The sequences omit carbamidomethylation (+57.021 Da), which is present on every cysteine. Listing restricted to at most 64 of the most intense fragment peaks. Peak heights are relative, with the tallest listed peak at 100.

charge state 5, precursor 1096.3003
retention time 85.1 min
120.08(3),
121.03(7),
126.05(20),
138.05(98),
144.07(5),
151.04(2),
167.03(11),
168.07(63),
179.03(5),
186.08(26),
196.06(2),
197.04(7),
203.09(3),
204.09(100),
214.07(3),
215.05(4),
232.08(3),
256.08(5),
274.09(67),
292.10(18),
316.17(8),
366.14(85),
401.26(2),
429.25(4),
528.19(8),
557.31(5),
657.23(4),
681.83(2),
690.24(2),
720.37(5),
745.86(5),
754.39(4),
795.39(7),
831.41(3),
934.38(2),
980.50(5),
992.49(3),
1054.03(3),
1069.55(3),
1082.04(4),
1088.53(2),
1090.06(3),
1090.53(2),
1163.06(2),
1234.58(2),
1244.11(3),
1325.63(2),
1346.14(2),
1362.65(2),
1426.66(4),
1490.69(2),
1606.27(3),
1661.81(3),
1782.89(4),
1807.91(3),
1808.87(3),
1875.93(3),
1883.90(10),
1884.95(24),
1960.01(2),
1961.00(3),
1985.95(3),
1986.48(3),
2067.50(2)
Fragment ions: no assignments
Potential peptides: none found

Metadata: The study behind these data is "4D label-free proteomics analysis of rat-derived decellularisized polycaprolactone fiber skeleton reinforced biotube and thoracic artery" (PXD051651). The sample was obtained from Rattus norvegicus. Experimental condition: material: decellularized polycaprolactone fiber reinforced biotube. Digestion protease: trypsin. Fragmentation: HCD; instrument: Orbitrap Fusion.